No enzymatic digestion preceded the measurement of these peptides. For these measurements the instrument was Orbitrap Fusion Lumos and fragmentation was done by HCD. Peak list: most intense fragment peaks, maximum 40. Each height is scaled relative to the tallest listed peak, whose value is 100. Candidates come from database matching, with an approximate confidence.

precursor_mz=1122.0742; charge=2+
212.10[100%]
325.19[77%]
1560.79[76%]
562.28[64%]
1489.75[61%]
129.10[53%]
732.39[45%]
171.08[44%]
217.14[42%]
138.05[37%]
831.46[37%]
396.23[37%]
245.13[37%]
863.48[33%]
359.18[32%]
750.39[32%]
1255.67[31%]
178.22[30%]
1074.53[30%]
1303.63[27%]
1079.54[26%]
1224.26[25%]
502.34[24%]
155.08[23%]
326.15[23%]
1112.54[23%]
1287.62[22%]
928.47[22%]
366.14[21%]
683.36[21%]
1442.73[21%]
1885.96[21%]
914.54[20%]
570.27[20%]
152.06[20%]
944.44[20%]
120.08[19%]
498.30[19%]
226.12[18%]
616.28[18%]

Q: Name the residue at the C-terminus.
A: Threonine, T.

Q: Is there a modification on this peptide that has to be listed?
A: No modifications to list.

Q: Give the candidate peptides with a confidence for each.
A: {"LMNPNIASVQTNEVGLKQADT": "99%"}

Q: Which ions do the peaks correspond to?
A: a2 217.14 | b2 245.13 | internal PNI 325.19 | internal NPN 326.15 | b3 359.18 | internal PNIA 396.23 | y5 562.28 | b5 570.27 | b6 683.36 | y7 732.39 | y8 831.46 | y10 1074.53 | y14 1489.75 | y15 1560.79

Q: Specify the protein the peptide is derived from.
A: Carbamoyl-phosphate synthase [ammonia], mitochondrial (CPS1, P31327), residues 461 to 481.